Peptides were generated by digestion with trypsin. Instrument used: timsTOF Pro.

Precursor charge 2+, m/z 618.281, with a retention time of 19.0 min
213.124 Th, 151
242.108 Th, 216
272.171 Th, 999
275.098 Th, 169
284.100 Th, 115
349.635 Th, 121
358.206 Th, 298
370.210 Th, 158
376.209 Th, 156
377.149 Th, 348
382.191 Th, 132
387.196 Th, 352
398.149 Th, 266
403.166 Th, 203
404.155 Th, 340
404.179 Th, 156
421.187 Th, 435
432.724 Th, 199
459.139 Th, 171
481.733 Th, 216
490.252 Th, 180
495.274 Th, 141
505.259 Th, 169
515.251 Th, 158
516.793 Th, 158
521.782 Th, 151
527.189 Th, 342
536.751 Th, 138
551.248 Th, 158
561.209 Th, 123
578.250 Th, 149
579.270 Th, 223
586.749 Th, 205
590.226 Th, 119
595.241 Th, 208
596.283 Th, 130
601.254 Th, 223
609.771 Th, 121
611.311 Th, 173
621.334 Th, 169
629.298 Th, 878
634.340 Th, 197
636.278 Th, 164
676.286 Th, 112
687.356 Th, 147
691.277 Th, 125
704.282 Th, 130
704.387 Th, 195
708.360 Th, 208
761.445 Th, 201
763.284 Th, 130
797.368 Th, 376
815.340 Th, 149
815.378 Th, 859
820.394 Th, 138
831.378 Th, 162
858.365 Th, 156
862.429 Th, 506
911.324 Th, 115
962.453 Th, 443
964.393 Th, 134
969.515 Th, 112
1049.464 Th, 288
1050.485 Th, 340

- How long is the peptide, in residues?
  Its length is 9 residues.

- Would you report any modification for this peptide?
  No, there is none to report.

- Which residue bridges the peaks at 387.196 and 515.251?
  The spacing of 128.055 matches glutamine (Q), whose residue mass is 128.059.

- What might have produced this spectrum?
  1) WSFWNQDPR: secure, 99%

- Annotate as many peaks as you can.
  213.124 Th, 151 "unassigned"
242.108 Th, 216 "unassigned"
272.171 Th, 999 "y2"
275.098 Th, 169 "unassigned"
284.100 Th, 115 "unassigned"
349.635 Th, 121 "unassigned"
358.206 Th, 298 "unassigned"
370.210 Th, 158 "unassigned"
376.209 Th, 156 "unassigned"
377.149 Th, 348 "unassigned"
382.191 Th, 132 "unassigned"
387.196 Th, 352 "y3"
398.149 Th, 266 "unassigned"
403.166 Th, 203 "unassigned"
404.155 Th, 340 "unassigned"
404.179 Th, 156 "unassigned"
421.187 Th, 435 "b3"
432.724 Th, 199 "unassigned"
459.139 Th, 171 "unassigned"
481.733 Th, 216 "y7++"
490.252 Th, 180 "unassigned"
495.274 Th, 141 "unassigned"
505.259 Th, 169 "unassigned"
515.251 Th, 158 "y4"
516.793 Th, 158 "unassigned"
521.782 Th, 151 "unassigned"
527.189 Th, 342 "unassigned"
536.751 Th, 138 "unassigned"
551.248 Th, 158 "unassigned"
561.209 Th, 123 "unassigned"
578.250 Th, 149 "unassigned"
579.270 Th, 223 "unassigned"
586.749 Th, 205 "unassigned"
590.226 Th, 119 "unassigned"
595.241 Th, 208 "unassigned"
596.283 Th, 130 "unassigned"
601.254 Th, 223 "unassigned"
609.771 Th, 121 "precursor-NH3++"
611.311 Th, 173 "unassigned"
621.334 Th, 169 "unassigned"
629.298 Th, 878 "y5"
634.340 Th, 197 "unassigned"
636.278 Th, 164 "unassigned"
676.286 Th, 112 "unassigned"
687.356 Th, 147 "unassigned"
691.277 Th, 125 "unassigned"
704.282 Th, 130 "b5-NH3"
704.387 Th, 195 "unassigned"
708.360 Th, 208 "unassigned"
761.445 Th, 201 "unassigned"
763.284 Th, 130 "unassigned"
797.368 Th, 376 "y6-H2O"
815.340 Th, 149 "unassigned"
815.378 Th, 859 "y6"
820.394 Th, 138 "unassigned"
831.378 Th, 162 "unassigned"
858.365 Th, 156 "unassigned"
862.429 Th, 506 "unassigned"
911.324 Th, 115 "unassigned"
962.453 Th, 443 "y7"
964.393 Th, 134 "b7"
969.515 Th, 112 "unassigned"
1049.464 Th, 288 "y8"
1050.485 Th, 340 "unassigned"